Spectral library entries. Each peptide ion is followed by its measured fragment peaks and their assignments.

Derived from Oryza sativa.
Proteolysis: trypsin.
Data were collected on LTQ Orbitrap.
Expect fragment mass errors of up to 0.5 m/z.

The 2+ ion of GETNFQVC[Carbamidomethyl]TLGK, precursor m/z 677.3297
204.15;12 "y2"
317.34;7 "y3"
384.08;6 "b4-18"
418.30;25 "y4"
474.16;6
514.26;7
521.36;6 "a5"
531.37;14 "b5-18"
532.38;11
533.69;5 "y9^2"
549.17;23 "b5"
566.78;13
570.82;6
575.48;22 "y10-18^2"
578.25;77 "y5"
584.25;53 "y10^2"
586.18;5
597.41;9
619.38;5
620.12;6
622.78;18
636.34;10
637.19;8
639.08;6
641.50;6
642.40;8
643.36;6
651.18;7
657.43;6
658.55;10
659.63;100
660.41;21
664.98;12
665.60;12
668.18;95 "precursor-18^2"
668.84;17
730.07;6
741.09;7
758.44;15 "b7-18"
759.28;30 "b7-17"
765.44;13
771.58;6
776.13;26 "b7"
782.47;18
783.10;5
805.23;65 "y7"
832.12;5
841.34;10
889.04;11
918.35;5 "b8-18"
919.29;6 "b8-17"
936.42;12 "b8"
941.97;10
952.42;48 "y8"
1020.28;6 "b9-17"
1066.57;14 "y9"
1115.17;7
1132.20;21
1133.28;12
1149.88;12
1150.48;29 "b10"
1167.38;11 "y10"
1190.21;5
1207.24;11
Probability: 0.99

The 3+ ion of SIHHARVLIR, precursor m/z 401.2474
128.15;1
173.14;10 "a2"
175.21;2 "y1"
201.12;1
273.28;7
284.44;1
288.28;3 "y2"
289.29;1
293.33;1
297.19;1
302.14;1
320.13;8
323.03;1
328.95;9 "y5^2"
334.74;85 "y8^3"
338.25;3 "b3"
344.41;1
351.73;2
364.47;10 "y6^2"
368.14;3
372.44;2 "y9^3"
377.42;1
379.65;2
383.79;12
387.33;3
389.33;5
391.58;3
392.60;3
424.16;2
432.85;35 "y7^2"
433.49;10
448.34;1
458.04;2
475.28;1
477.01;1
484.14;2
492.84;2
495.14;4
501.50;100 "y8^2"
517.37;1
545.38;5
546.51;1
561.47;2
608.27;1
616.52;2
656.38;3 "y5"
Probability: 0.99